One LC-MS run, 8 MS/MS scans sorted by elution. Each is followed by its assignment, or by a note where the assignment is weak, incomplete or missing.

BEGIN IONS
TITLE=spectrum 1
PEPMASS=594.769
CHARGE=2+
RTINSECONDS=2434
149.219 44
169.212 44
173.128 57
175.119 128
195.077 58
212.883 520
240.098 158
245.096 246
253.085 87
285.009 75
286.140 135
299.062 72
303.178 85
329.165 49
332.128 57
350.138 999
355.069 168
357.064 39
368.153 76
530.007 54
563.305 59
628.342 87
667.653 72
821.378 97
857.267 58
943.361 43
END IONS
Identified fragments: y1 (175.119) | b2 (240.098) | y2 (303.178) | b3 (368.153) | y4 (563.305) | y5-CH4SO (628.342) | y6 (821.378)
Top hit: [Gln->pyro-Glu]-QQQEEM[Oxidation]LQR 80%

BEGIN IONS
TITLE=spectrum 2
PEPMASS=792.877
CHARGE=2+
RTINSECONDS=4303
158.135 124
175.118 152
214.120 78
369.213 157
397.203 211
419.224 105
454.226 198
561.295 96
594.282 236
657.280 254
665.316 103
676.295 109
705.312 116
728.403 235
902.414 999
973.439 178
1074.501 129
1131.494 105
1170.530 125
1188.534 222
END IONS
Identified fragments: a4 (369.213) | b4 (397.203) | y5 (419.224) | b5 (454.226) | y7 (561.295) | b7-H2O (594.282) | b8-H2O (665.316) | y10 (902.414) | y11 (973.439) | y12 (1074.501) | y14-H2O (1170.530) | y14 (1188.534)
Top hit: [Gln->pyro-Glu]-QTALGGTAPEDAAAGSGK 90%
Modifications: cyclisation to pyroglutamate on the N-terminus; Theoretical neutral mass: 1583.7427 Da; Intensity explained: 70%; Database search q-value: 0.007; Protein match: Uncharacterized protein (CHLRE_03g200095v5, A0A2K3DZJ3)

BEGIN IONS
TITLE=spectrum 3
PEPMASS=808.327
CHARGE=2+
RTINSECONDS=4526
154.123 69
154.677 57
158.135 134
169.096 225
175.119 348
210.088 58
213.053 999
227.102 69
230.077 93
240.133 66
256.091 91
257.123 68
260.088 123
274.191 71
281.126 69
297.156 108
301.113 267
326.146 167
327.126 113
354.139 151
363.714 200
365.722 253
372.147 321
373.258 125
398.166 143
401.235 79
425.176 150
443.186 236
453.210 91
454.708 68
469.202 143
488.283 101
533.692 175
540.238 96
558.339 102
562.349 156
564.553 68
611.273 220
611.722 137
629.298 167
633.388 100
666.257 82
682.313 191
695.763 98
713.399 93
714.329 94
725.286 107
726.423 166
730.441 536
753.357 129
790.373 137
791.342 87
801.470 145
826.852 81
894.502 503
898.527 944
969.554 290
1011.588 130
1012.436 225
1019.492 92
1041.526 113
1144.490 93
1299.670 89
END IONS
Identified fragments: none made
Top hit: unassigned

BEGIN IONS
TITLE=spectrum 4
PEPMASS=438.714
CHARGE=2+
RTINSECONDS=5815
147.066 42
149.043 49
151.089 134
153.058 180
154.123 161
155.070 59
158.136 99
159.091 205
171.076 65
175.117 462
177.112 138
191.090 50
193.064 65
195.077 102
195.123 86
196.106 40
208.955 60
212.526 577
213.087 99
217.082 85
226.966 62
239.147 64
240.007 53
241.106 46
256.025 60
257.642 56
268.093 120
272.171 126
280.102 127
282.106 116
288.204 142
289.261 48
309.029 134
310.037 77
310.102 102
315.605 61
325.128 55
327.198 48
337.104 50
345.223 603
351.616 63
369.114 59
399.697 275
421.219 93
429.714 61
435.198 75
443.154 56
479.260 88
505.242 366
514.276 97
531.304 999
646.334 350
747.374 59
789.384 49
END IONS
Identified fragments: imm. W (159.091) | y1 (175.117) | b2-H2O (213.087) | internal-TD (217.082) | y4-NH3++ (257.642) | y2 (288.204) | y3 (345.223) | precursor-H2O++ (429.714) | y4-NH3 (514.276) | y4 (531.304) | y5 (646.334) | y6 (747.374)
Top hit: [Acetyl]-STDWGLR 98%
Modifications: acetylation on the N-terminus; Theoretical neutral mass: 875.4137 Da; Intensity explained: 42%; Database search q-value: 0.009; Protein match: HNH nuclease domain-containing protein (CHLRE_09g403900v5, A8J1M7)

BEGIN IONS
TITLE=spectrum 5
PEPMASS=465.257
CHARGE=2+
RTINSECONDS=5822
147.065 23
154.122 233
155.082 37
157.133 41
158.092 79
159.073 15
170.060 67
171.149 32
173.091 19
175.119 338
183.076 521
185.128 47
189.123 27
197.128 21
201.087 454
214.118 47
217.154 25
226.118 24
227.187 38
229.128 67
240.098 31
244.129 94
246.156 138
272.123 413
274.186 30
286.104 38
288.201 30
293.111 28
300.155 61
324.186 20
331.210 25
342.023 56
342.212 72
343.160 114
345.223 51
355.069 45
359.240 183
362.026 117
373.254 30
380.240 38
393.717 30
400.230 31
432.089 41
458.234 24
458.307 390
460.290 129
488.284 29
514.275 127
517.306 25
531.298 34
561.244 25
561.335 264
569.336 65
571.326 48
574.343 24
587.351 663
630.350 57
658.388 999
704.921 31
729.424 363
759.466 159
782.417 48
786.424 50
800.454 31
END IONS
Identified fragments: none made
Top hit: unassigned

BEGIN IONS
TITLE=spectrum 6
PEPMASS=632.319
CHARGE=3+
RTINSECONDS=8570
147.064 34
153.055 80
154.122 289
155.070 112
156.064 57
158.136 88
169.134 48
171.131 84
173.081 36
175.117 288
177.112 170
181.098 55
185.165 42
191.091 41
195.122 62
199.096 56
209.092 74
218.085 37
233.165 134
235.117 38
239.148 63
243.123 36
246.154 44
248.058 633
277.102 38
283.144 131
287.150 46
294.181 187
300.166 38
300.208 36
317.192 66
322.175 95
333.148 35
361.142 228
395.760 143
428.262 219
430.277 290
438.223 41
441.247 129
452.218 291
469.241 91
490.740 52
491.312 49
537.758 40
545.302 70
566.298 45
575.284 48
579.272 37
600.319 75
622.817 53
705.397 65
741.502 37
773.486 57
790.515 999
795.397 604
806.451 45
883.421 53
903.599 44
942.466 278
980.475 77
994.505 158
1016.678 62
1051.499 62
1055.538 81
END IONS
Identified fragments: none made
Top hit: no confident match

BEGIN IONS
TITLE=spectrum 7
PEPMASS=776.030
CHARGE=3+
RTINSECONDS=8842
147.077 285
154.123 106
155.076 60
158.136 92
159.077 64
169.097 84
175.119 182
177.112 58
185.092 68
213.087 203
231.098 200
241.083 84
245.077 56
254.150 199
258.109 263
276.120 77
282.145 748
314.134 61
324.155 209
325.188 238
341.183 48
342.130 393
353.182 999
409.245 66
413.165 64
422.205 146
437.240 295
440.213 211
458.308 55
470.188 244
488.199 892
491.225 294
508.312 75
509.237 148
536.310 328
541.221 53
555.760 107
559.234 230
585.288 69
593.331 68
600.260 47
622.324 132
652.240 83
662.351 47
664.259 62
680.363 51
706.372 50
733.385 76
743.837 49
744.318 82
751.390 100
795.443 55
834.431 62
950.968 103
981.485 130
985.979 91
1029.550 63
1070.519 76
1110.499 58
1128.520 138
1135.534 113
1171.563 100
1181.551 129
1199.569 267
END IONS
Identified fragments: y1 (147.077) | internal-AS (159.077) | internal-AP (169.097) | internal-PD-CO (185.092) | internal-PD (213.087) | internal-TE (231.098) | internal-DE (245.077) | a3 (254.150) | y2-H2O (258.109) | y2 (276.120) | b3 (282.145) | internal-PPE (324.155) | a4 (325.188) | internal-PDE (342.130) | b4 (353.182) | internal-APDE (413.165) | b5-H2O (422.205) | internal-LPPE (437.240) | b5 (440.213) | y4-H2O (470.188) | y4 (488.199) | b6-H2O (509.237) | internal-PPELV (536.310) | y5-H2O (541.221) | y5 (559.234) | internal-PPELVG (593.331) | b7-H2O (622.324) | b9 (834.431)
Top hit: [Gln->pyro-Glu]-QAVASSLPPELVGSATEM[Oxidation]APDEQ 90%
Modifications: cyclisation to pyroglutamate on the N-terminus and oxidation on M18; Theoretical neutral mass: 2325.0682 Da; Intensity explained: 68%; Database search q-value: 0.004; Protein match: 1-acyl-sn-glycerol-3-phosphate acyltransferase CHLREDRAFT_174358 (CHLREDRAFT_174358, A8J0J0)

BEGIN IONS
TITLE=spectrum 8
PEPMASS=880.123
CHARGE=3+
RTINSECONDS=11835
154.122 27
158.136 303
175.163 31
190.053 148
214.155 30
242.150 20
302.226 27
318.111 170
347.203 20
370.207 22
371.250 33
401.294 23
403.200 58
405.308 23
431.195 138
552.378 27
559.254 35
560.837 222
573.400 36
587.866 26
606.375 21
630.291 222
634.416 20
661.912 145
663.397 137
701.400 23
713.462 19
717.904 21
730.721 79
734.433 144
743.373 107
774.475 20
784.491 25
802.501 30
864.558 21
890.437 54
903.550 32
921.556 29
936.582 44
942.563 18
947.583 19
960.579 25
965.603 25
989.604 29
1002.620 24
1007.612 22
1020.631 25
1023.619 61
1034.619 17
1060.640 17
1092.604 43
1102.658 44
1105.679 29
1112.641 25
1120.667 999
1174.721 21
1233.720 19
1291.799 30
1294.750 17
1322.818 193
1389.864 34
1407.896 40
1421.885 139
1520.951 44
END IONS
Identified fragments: none made
Top hit: not identified

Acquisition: The sample material stems from Chlamydomonas reinhardtii. Protein cleavage by trypsin. Measured on Q Exactive HF.